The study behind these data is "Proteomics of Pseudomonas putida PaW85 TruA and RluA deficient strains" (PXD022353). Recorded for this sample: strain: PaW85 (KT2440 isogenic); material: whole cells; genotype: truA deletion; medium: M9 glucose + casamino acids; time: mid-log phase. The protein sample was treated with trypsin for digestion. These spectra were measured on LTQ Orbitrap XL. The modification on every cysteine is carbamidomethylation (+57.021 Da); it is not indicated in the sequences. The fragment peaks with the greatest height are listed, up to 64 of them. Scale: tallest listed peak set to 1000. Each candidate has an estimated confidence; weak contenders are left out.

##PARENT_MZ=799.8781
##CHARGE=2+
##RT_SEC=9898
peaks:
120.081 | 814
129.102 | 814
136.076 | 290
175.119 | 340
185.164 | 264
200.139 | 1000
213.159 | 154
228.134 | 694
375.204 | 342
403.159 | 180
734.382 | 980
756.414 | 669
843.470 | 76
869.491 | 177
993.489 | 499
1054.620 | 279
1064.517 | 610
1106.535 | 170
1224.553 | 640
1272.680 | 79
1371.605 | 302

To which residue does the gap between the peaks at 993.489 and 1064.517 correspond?
Here the gap is 71.028, a match for alanine (A) with its residue mass of 71.037.

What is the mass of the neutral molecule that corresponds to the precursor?
1597.742 Da, obtained as 2 × (m/z − 1.00728).

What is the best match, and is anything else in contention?
- NLFCACVPVEAYR [near certain]

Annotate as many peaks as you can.
120.08 imm F | 136.08 imm Y | 175.12 y1+ | 200.14 a2+ | 228.13 b2+ | 375.20 b3+ | 734.38 y6+ | 993.49 y8+ | 1064.52 y9+ | 1224.55 y10+ | 1371.61 y11+